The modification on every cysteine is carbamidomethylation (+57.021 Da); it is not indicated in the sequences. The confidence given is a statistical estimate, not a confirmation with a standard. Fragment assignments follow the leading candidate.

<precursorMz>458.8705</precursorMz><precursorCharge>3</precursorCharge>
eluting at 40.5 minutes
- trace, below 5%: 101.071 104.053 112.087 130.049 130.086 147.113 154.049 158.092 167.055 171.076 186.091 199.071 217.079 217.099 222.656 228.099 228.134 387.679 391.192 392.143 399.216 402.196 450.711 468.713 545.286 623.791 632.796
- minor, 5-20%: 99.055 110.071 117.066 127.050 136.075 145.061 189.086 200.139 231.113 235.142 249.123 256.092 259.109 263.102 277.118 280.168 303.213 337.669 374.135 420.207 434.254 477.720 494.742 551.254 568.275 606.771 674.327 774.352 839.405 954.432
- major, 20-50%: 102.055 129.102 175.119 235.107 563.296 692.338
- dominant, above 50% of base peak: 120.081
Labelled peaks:
E immonium: 102.055
M immonium: 104.053
R-NH3 immonium: 112.087
a2: 117.066
F immonium: 120.081
b2-H2O: 127.050
b2: 145.061
y1-NH3: 158.092
y1: 175.119
internal FD-CO: 235.107
internal EF-CO: 249.123
b3-H2O: 256.092
internal EF-H2O: 259.109
internal FD: 263.102
internal EF: 277.118
y2: 303.213
y5-H2O^2: 337.669
internal EFD-H2O: 374.135
internal EFD: 392.143
y6^2: 420.207
y3: 434.254
y7-H2O^2: 468.713
y7^2: 477.720
y4-H2O: 545.286
y8^2: 551.254
y4: 563.296
y9-H2O^2: 606.771
y5-H2O: 674.327
y5: 692.338
y6: 839.405
y7: 954.432
Peptide call: GSEFDFEEMKR
P(correct): 99%
Modified residues: none
Elemental formula: C59H87N15O21S
Calculated mass: 1373.5922 Da
Mass error: -1.8 ppm
Bonds covered: 9 of 10
Protein match: Rab GDP dissociation inhibitor beta (GDI2, P50395)
Protein positions: 426-436
Protein's organism: Homo sapiens
Order not shown by the fragments: G1-S2

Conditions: Sample: Homo sapiens. The sample: clinical group: rheumatoid arthritis; material: CD4+ T cells; treatment: tocilizumab; time: 4 months; method: LC-MS/MS Q Exactive. Fragmentation: HCD.